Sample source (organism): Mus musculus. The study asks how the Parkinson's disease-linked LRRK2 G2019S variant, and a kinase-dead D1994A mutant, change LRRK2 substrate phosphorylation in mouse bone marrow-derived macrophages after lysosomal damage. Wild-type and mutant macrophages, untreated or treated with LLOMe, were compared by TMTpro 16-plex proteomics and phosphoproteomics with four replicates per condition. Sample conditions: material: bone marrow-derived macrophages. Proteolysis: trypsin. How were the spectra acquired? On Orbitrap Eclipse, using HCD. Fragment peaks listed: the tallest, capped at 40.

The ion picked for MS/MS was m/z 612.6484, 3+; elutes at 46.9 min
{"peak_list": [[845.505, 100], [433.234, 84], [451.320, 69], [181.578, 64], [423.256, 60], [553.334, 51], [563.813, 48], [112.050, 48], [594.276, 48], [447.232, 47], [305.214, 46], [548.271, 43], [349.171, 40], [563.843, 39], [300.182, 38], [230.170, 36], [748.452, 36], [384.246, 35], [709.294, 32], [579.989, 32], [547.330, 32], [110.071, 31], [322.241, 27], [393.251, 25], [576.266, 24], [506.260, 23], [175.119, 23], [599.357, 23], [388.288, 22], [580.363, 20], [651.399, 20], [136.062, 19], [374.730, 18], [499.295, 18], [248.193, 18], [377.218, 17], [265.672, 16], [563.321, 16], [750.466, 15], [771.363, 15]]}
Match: [+304.2071]-S[+79.9663]RS[+79.9663]PVPPAEK[+304.2071]
Assignment confidence: 0.99
Measured neutral mass: 1834.923 Da
Interpreted peaks: 845.505 [y5] | 451.320 [y1] | 423.256 [y5(2+)] | 447.232 [b5-H3PO4(2+)] | 305.214 [whole tag] | 349.171 [b3-H3PO4(2+)] | 748.452 [y4] | 579.989 [prec-H3PO4(3+)] | 580.363 [y2] | 651.399 [y3] | 374.730 [y4(2+)] | 265.672 [b2-H3PO4(2+)]